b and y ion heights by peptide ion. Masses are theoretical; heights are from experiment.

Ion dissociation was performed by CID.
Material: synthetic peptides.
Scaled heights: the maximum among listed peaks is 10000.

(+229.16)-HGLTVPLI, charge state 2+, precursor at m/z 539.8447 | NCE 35
> 737.451;10000 <b5>
> 638.382;400 <b4>
> 474.297;4299 <b7^2>
> 441.307;300 <y4>
> 424.251;100 <b2>
> 417.755;1200 <b6^2>
> 369.229;500 <b5^2>
> 342.239;7002 <y3>
> 245.186;200 <y2>

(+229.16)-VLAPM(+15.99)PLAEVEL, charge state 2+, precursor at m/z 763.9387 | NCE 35
> 1266.733;2309 <b10>
> 1198.639;1026 <y11>
> 1167.665;3334 <b9>
> 1085.555;1796 <y10>
> 1038.622;10000 <b8>
> 1014.518;2052 <y9>
> 967.585;3078 <b7>
> 770.429;769 <y7>
> 757.448;2821 <b5>
> 610.413;257 <b4>
> 560.293;769 <y5>
> 513.360;4618 <b3>
> 489.255;3848 <y4>
> 442.323;3334 <b2>
> 360.213;1026 <y3>
> 329.239;1539 <b1>
> 261.145;769 <y2>

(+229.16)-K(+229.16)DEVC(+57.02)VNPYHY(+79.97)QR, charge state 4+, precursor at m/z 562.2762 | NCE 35
> 943.382;800 <y6>
> 930.566;300 <b4>
> 846.329;400 <y5>
> 782.416;900 <b9^2>
> 772.821;300 <y11^2>
> 708.300;300 <y10^2>
> 702.455;100 <b2>
> 700.884;300 <b8^2>
> 691.329;500 <b12^3>
> 683.266;3799 <y4>
> 658.766;200 <y9^2>
> 652.358;10000 <b7^2>
> 648.642;300 <b11^3>
> 595.336;2400 <b6^2>
> 553.892;1300 <y12^3>
> 546.207;3501 <y3>
> 545.802;2900 <b5^2>
> 529.216;1200 <y7^2>
> 515.550;300 <y11^3>
> 472.195;3101 <y6^2>
> 465.787;1200 <b4^2>
> 439.513;100 <y9^3>
> 423.668;200 <y5^2>
> 416.252;500 <b3^2>
> 353.147;100 <y7^3>
> 351.731;1500 <b2^2>
> 342.137;1100 <y4^2>
> 303.178;300 <y2>
> 175.119;200 <y1>

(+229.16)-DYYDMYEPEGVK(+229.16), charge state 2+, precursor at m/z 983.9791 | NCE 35
> 1622.761;700 <y11>
> 1591.682;900 <b11>
> 1492.614;400 <b10>
> 1459.698;600 <y10>
> 1435.593;1200 <b9>
> 1306.550;200 <b8>
> 1296.634;1200 <y9>
> 1209.497;7700 <b7>
> 1181.607;6099 <y8>
> 1080.455;3000 <b6>
> 1050.567;1700 <y7>
> 917.391;2700 <b5>
> 887.504;1600 <y6>
> 786.351;9502 <b4>
> 758.461;10000 <y5>
> 671.324;1300 <b3>
> 661.408;400 <y4>
> 532.366;2800 <y3>
> 508.260;900 <b2>
> 475.344;400 <y2>
> 376.276;1801 <y1>
> 345.197;1100 <b1>

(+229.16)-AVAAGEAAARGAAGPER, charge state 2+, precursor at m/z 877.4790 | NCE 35
> 1579.839;4399 <b16>
> 1453.751;300 <y16>
> 1450.796;300 <b15>
> 1354.682;500 <y15>
> 1353.744;300 <b14>
> 1296.722;600 <b13>
> 1283.645;300 <y14>
> 1225.685;800 <b12>
> 1212.608;500 <y13>
> 1155.587;100 <y12>
> 1154.648;700 <b11>
> 1097.626;1200 <b10>
> 1026.544;2400 <y11>
> 955.507;600 <y10>
> 941.525;1000 <b9>
> 870.488;1300 <b8>
> 813.433;1899 <y8>
> 799.451;10000 <b7>
> 790.423;7402 <b16^2>
> 728.414;3899 <b6>
> 727.379;400 <y16^2>
> 725.902;600 <b15^2>
> 677.845;400 <y15^2>
> 657.331;1500 <y7>
> 648.865;500 <b13^2>
> 613.346;400 <b12^2>
> 606.808;200 <y13^2>
> 600.310;200 <y6>
> 599.371;400 <b5>
> 577.828;200 <b11^2>
> 549.317;200 <b10^2>
> 542.350;1400 <b4>
> 529.273;400 <y5>
> 513.776;1000 <y11^2>
> 471.313;2600 <b3>
> 458.236;800 <y4>
> 442.738;200 <y9^2>
> 401.214;300 <y3>
> 400.276;1000 <b2>
> 301.207;1500 <b1>

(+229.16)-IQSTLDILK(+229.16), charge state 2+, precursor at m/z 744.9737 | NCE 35
> 1146.693;2500 <y8>
> 1113.672;2200 <b8>
> 1018.635;2600 <y7>
> 1000.588;2600 <b7>
> 931.603;1200 <y6>
> 887.504;10000 <b6>
> 830.555;1400 <y5>
> 772.477;1200 <b5>
> 717.471;2100 <y4>
> 659.393;1500 <b4>
> 602.444;8101 <y3>
> 558.345;900 <b3>
> 489.360;2100 <y2>
> 471.313;1700 <b2>
> 376.276;3000 <y1>
> 359.239;100 <y4^2>
> 343.254;1801 <b1>

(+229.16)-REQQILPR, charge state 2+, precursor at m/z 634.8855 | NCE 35
> 1094.652;3799 <b7>
> 997.599;10000 <b6>
> 884.515;4800 <b5>
> 883.500;6602 <y7>
> 771.431;1400 <b4>
> 754.457;6802 <y6>
> 643.372;500 <b3>
> 547.830;5698 <b7^2>
> 515.314;2600 <b2>
> 499.303;7500 <b6^2>
> 498.340;2500 <y4>
> 442.253;4500 <y7^2>
> 386.271;6401 <b1>
> 385.256;1700 <y3>
> 377.732;200 <y6^2>
> 313.703;200 <y5^2>
> 272.172;3501 <y2>

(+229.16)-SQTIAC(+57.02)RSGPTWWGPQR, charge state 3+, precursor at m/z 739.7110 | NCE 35
> 1190.615;588 <b9>
> 1171.564;1765 <y10>
> 1133.594;588 <b8>
> 1084.532;2354 <y9>
> 1046.561;1177 <b7>
> 1027.511;2354 <y8>
> 1022.007;10000 <b16^2>
> 957.978;1177 <b15^2>
> 950.965;2942 <y16^2>
> 930.458;1177 <y7>
> 909.451;7939 <b14^2>
> 890.460;1471 <b6>
> 886.936;2942 <y15^2>
> 880.941;5000 <b13^2>
> 836.412;3235 <y14^2>
> 829.410;3235 <y6>
> 787.901;5586 <b12^2>
> 779.870;2354 <y13^2>
> 694.861;4119 <b11^2>
> 664.336;2646 <y11^2>
> 659.393;4119 <b4>
> 644.337;1765 <b10^2>
> 643.331;4707 <y5>
> 595.811;2942 <b9^2>
> 586.286;588 <y10^2>
> 567.300;2354 <b8^2>
> 546.308;3235 <b3>
> 542.770;588 <y9^2>
> 523.784;4412 <b7^2>
> 514.259;883 <y8^2>
> 465.733;294 <y7^2>
> 457.252;3235 <y4>
> 445.261;1177 <b2>
> 415.209;294 <y6^2>
> 400.230;2942 <y3>
> 317.202;1177 <b1>

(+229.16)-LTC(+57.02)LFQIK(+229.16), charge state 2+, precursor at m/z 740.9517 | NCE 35
> 1138.649;10000 <y7>
> 1105.628;6401 <b7>
> 1037.602;4700 <y6>
> 992.544;7500 <b6>
> 877.571;3301 <y5>
> 864.485;4299 <b5>
> 764.487;7202 <y4>
> 717.417;5601 <b4>
> 617.418;4500 <y3>
> 604.333;3799 <b3>
> 489.360;6099 <y2>
> 444.302;2500 <b2>
> 376.276;8799 <y1>
> 343.254;5498 <b1>

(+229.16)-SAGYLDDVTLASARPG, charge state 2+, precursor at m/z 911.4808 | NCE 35
> 1649.870;200 <b14>
> 1505.759;1500 <y15>
> 1493.769;300 <b13>
> 1434.722;1899 <y14>
> 1422.731;300 <b12>
> 1377.701;800 <y13>
> 1335.699;1400 <b11>
> 1264.662;900 <b10>
> 1214.638;2300 <y12>
> 1151.578;1300 <b9>
> 1101.553;2500 <y11>
> 1050.531;1801 <b8>
> 986.527;8501 <y10>
> 951.462;10000 <b7>
> 873.965;800 <b15^2>
> 871.500;9702 <y9>
> 836.435;8599 <b6>
> 825.438;8999 <b14^2>
> 772.431;1801 <y8>
> 721.408;2000 <b5>
> 671.383;1000 <y7>
> 608.324;3201 <b4>
> 607.822;200 <y12^2>
> 558.299;1100 <y6>
> 487.262;700 <y5>
> 445.261;1500 <b3>
> 400.230;200 <y4>
> 388.239;1000 <b2>
> 329.193;100 <y3>
> 317.202;1000 <b1>

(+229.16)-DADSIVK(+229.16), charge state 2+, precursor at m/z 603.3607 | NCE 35
> 861.524;1600 <y6>
> 830.446;1899 <b6>
> 790.487;1100 <y5>
> 731.377;1899 <b5>
> 675.460;8701 <y4>
> 618.293;1100 <b4>
> 588.428;1300 <y3>
> 531.261;10000 <b3>
> 475.344;2300 <y2>
> 416.234;700 <b2>
> 376.276;3401 <y1>
> 345.197;1801 <b1>